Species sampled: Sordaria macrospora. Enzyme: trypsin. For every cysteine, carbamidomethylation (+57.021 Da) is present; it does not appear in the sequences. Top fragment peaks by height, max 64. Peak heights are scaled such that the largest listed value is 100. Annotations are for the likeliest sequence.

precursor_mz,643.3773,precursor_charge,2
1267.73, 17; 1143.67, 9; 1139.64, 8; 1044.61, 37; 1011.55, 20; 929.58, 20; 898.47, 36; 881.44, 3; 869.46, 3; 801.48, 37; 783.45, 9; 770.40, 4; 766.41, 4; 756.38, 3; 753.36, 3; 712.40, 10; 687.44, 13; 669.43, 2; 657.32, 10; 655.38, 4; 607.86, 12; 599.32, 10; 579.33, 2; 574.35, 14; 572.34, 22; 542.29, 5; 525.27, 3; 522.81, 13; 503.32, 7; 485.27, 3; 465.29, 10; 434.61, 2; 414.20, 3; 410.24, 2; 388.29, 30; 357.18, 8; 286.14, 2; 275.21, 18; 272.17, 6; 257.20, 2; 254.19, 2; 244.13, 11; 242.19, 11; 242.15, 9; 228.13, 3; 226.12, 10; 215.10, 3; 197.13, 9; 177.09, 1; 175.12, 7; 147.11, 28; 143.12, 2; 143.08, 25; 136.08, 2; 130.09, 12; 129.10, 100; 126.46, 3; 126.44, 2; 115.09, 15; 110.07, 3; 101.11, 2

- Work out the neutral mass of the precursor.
  Taking the proton mass 1.00728 off the m/z and then multiplying by 2 gives 1284.740 Da.

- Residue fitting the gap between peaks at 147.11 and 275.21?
  Here the gap is 128.10, a match for lysine (K) with its residue mass of 128.09.

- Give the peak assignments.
  y1 at 147.11 | y2 at 275.21 | y3 at 388.29 | y4 at 503.32 | y5 at 574.35 | y6 at 687.44 | y7 at 801.48 | y8 at 929.58 | y8^2+ at 465.29 | y9 at 1044.61 | y9^2+ at 522.81 | y10 at 1143.67 | y10^2+ at 572.34 | y11^2+ at 607.86 | b2 at 143.08 | b3 at 242.15 | b4 at 357.18 | b5 at 485.27 | b6 at 599.32 | b7 at 712.40 | b9 at 898.47 | b10 at 1011.55 | b11 at 1139.64 | y1-H2O at 129.10 | y1-NH3 at 130.09 | y2-H2O at 257.20 | y6-H2O at 669.43 | b8-NH3 at 766.41 | b9-NH3 at 881.44 | a2 at 115.09 | internal-VD at 215.10 | internal-NL at 228.13 | internal-LK at 242.19 | internal-DK at 244.13 | internal-AVD at 286.14 | internal-NLAD at 414.20 | imm(K) at 101.11

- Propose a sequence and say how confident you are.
  * AAVDKNLADLKK - 99%

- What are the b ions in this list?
  b2, b3, b4, b5, b6, b7, b9, b10 and b11.

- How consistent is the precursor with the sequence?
  theoretical_mz=643.3774; error=-0.1 ppm.

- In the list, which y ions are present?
  y1, y2, y3, y4, y5, y6, y7, y8, y9, y10 and y11.

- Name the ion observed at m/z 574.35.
  The peak at m/z 574.35 is y5: the last 5 residues (ADLKK), charge 1+.